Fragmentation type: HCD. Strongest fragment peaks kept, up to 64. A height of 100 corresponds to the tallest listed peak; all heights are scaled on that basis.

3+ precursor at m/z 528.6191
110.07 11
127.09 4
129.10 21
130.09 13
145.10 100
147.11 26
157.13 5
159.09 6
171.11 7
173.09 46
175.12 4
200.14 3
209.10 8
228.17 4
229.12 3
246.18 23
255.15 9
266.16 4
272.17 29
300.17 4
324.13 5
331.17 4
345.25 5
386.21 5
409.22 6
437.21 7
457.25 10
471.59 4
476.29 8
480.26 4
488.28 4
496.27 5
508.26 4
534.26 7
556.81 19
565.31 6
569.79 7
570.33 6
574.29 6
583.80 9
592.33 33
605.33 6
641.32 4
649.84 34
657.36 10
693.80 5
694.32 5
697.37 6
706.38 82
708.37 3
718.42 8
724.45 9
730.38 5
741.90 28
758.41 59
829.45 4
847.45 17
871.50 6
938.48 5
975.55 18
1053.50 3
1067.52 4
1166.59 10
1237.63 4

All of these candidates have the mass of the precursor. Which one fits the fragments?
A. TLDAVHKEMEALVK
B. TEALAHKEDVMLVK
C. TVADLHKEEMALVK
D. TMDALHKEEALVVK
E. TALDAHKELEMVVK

E, sequence TALDAHKELEMVVK. Tally of matched b and y ions: 4 for A, 3 for B, 3 for C, 4 for D and 15 for E.

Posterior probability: 99%
Fragment annotation:
ion	m/z
y1	147.11
y2	246.18
y3	345.25
y4	476.29
y5	605.33
y6	718.42
y7	847.45
y8	975.55
y8²⁺	488.28
y9²⁺	556.81
y10²⁺	592.33
y11²⁺	649.84
y12²⁺	706.38
y13²⁺	741.90
b2	173.09
y1-H2O	129.10
y1-NH3	130.09
y2-H2O	228.17
y7-H2O	829.45
y11-NH3²⁺	641.32
y12-H2O²⁺	697.37
a2	145.10
int. AH	209.10
int. LD	229.12
int. HK	266.16
int. DAH	324.13
int. LDAH	437.21
imm(H)	110.07